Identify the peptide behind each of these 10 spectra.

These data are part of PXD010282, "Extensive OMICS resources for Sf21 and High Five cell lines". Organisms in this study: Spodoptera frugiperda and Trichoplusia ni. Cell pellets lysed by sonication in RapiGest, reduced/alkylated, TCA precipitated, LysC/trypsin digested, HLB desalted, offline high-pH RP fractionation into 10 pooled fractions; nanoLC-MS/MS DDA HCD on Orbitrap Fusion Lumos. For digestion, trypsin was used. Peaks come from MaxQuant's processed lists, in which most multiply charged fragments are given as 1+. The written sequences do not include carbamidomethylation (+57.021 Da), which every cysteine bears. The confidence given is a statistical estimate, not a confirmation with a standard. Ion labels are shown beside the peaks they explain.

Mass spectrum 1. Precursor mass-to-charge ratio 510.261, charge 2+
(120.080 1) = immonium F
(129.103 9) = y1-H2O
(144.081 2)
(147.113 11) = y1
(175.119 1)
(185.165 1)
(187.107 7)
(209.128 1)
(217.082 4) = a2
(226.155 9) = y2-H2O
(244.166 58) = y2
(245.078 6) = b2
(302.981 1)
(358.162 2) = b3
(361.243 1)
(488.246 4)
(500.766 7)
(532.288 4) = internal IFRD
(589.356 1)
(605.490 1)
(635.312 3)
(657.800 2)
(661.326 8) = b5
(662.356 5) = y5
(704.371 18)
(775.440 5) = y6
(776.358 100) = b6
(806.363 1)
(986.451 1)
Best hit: DEIFRDPK 98%
Formula: C45H70N12O15; Intensity explained: 81%; Bond coverage: 5 of 7; Order not fixed by the main ion series: D1-E2, F4-R5

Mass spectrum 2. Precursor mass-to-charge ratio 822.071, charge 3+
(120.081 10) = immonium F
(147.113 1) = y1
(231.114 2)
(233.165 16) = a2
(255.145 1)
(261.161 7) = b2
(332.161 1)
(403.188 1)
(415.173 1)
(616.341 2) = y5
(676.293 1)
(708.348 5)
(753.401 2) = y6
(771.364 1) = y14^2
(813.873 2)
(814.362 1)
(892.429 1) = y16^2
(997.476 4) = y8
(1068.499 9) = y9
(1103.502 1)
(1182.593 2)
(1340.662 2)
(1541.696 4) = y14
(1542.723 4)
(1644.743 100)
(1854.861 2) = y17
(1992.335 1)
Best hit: FIFTTAELSDSALAEDHNNIQK 90%
Formula: C108H166N28O38; Intensity explained: 33%; Bond coverage: 9 of 21; Protein match: UPF0489 protein C5orf22 homolog (LOC113501841, A0A7E5WE09); Residues: 151-172; Order not fixed by the main ion series: F1-I2, F3-T5, E7-L8, S9-L13, E15-D16, N18-Q21

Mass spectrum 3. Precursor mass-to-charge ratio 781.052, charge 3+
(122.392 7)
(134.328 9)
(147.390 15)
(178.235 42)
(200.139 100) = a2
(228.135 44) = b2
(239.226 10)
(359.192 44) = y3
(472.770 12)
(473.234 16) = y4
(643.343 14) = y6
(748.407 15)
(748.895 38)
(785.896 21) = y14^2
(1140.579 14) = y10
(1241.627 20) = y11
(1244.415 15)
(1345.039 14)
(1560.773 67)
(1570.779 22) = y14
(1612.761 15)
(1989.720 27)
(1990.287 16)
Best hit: NLNSNDITDITHNFVVANPDK 90%
Formula: C100H157N29O36; Intensity explained: 49%; Bond coverage: 7 of 20; Protein match: Uncharacterized protein LOC113492773 isoform X1 (LOC113492773, A0A7E5VDA6); Residues: 861-881; Order not fixed by the main ion series: N1-L2, N3-I7, T8-I10, H12-V15, V16-A17, P19-K21

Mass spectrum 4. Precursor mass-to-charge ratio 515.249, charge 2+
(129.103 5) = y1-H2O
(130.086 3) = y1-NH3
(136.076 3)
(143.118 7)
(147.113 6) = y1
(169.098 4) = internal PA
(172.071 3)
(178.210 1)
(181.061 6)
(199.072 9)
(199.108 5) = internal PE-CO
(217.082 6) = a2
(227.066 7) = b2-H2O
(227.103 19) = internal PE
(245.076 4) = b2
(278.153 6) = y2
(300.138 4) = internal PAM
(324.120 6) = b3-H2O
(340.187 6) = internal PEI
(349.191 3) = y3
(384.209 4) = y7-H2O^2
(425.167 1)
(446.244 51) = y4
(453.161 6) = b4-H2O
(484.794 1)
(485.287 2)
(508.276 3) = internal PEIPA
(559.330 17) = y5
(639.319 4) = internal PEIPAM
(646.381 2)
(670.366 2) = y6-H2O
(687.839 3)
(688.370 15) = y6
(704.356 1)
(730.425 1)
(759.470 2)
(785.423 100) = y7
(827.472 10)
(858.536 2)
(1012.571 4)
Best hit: EDPEIPAMK 99%
Formula: C44H72N10O16S; Intensity explained: 83%; Bond coverage: 7 of 8; Protein match: Tenascin-like isoform X1 (LOC113507201, A0A7E5WYC5); Residues: 73-81; Order not fixed by the main ion series: E1-D2

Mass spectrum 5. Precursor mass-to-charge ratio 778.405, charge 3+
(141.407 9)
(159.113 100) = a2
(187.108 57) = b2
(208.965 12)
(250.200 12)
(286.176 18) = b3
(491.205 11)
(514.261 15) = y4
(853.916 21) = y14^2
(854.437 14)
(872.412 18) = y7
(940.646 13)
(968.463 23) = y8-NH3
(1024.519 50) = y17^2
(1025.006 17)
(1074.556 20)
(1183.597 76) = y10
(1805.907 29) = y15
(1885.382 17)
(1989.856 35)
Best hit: SVVLEVHEEKPTITQEHTEK 90%
Formula: C101H165N27O36; Intensity explained: 72%; Bond coverage: 7 of 19; Protein match: Pre-mRNA-splicing factor SLU7 (LOC113499873, A0A7E5W6L4); Residues: 435-454; Order not fixed by the main ion series: S1-V2, L4-E5, H7-K10, P11-I13, T14-E16, H17-K20

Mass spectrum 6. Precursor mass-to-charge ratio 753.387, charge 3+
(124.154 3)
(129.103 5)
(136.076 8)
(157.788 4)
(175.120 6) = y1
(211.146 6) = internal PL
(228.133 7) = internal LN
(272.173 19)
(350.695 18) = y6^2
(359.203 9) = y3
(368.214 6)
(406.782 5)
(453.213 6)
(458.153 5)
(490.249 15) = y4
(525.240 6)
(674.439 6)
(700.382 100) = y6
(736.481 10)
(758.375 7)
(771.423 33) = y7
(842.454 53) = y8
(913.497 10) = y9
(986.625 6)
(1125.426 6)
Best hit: QALNSLTSTTAEQAAAPLMPSR 90%
Formula: C94H160N28O34S; Intensity explained: 71%; Bond coverage: 7 of 21; Protein match: MAP kinase-activating death domain protein (SFRICE_004745, A0A2H1W5B8); Residues: 454-475; Order not fixed by the main ion series: Q1-Q13, P17-L18, P20-S21

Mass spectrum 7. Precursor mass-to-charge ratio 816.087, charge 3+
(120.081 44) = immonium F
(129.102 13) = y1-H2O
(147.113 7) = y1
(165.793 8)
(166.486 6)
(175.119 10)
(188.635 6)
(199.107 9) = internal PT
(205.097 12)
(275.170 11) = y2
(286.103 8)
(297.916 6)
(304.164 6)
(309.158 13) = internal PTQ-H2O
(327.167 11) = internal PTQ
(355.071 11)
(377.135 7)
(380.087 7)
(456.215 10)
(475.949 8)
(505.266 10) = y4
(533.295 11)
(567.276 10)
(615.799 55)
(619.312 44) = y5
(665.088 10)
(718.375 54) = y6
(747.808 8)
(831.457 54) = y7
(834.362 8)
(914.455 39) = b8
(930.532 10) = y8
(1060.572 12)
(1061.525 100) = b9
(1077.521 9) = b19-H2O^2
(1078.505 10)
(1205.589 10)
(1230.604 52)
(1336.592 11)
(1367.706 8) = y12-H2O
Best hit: KVNELNSEFPTQEVLVNTEQK 90%
Formula: C106H172N28O38; Intensity explained: 59%; Bond coverage: 9 of 20; Protein match: RNA helicase (LOC113494093, A0A7E5VI89); Residues: 120-140; Order not fixed by the main ion series: K1-E8, P10-E13, T18-E19

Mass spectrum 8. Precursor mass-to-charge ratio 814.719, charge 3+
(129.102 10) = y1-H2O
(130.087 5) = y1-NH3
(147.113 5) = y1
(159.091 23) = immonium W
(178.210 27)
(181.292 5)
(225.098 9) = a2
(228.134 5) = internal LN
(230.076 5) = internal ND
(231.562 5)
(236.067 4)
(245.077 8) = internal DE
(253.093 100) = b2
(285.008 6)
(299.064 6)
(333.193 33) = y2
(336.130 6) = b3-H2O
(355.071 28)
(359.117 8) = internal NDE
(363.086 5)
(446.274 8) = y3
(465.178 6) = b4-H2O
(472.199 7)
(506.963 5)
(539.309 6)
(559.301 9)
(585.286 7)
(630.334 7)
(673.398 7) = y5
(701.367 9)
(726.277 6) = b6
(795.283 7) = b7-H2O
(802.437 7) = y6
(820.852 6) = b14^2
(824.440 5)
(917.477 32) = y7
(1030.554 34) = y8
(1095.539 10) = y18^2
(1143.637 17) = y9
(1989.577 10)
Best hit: DHTEQDSKNDELLDELNIWK 99%
Formula: C104H160N28O40; Intensity explained: 70%; Bond coverage: 10 of 19; Protein match: Golgin subfamily A member 4-like isoform X1 (LOC113492689, A0A7E5VCV9); Residues: 582-601; Order not fixed by the main ion series: D1-H2, T3-D6, S7-E11, L16-N17

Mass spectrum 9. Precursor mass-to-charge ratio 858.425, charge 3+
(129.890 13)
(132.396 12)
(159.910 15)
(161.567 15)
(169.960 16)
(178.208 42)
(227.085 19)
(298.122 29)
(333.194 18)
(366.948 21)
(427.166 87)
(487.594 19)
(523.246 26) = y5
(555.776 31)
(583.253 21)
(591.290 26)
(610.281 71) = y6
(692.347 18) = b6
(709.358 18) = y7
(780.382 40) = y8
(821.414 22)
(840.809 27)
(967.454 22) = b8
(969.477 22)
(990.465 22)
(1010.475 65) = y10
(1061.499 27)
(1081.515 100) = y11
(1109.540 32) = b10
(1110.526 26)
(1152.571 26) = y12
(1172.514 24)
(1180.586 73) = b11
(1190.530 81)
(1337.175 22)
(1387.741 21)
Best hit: NPITHEQFAAALQAATEAVSSSSSR 90%
Formula: C108H173N33O40; Intensity explained: 42%; Bond coverage: 11 of 24; Protein match: Ubiquitin-like protein 7 (LOC113503372, A0A7E5WJV0); Residues: 229-253; Order not fixed by the main ion series: N1-E6, Q7-F8, L12-Q13, T16-E17, S21-R25

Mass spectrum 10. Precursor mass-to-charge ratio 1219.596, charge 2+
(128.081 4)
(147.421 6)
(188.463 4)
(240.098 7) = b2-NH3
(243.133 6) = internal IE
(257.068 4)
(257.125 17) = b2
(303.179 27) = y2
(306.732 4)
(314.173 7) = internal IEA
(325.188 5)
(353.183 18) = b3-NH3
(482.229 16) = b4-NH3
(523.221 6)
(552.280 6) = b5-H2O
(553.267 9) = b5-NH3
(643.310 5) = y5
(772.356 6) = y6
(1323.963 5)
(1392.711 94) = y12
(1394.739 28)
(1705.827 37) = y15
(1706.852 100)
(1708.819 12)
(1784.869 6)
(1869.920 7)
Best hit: QQIEAYPSEPPAILEEQPDQR 90%
Formula: C106H164N28O38; Intensity explained: 57%; Bond coverage: 6 of 20; Protein match: SWI/SNF-related matrix-associated actin-dependent regulator of chromatin subfamily B member 1-A isoform X1 (LOC113503098, A0A7E5WKR5); Residues: 230-250; Order not fixed by the main ion series: I3-Y6, P7-E9, P10-E15, Q17-D19, Q20-R21